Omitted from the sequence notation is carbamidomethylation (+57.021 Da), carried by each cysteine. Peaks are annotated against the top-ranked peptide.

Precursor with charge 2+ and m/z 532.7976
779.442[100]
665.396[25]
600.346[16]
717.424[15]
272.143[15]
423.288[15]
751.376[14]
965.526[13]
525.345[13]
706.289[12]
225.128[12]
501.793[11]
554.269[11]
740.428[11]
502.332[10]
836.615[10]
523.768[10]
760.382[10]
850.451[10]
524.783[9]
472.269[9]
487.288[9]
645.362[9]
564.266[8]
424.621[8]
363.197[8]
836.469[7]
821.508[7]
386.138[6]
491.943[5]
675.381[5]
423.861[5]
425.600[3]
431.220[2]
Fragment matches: 502.332 = y3+, 665.396 = y4+, 779.442 = y5+, 965.526 = y6+, 760.382 = b5-NH3+
Putative IDs:
#1 VWNYK(+86.04)LR [probable]
Theoretical neutral mass: 1063.5815 Da
Matched intensity: 37%
Backbone bonds with an ion: 4 of 6
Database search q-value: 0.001
Protein: Coatomer subunit alpha (Copa, Q8CIE6)
Protein positions: 77-83
Species: Mus musculus
Measured neutral mass: 1063.581 Da
Residues whose order the peaks leave open: K5-R7

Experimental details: The sample comes from Mus musculus. Experimental condition: material: kidney. The enzyme used for digestion was trypsin. Spectra from timsTOF Pro. Where isotope peaks gave a fragment's charge, it was converted to its singly charged m/z.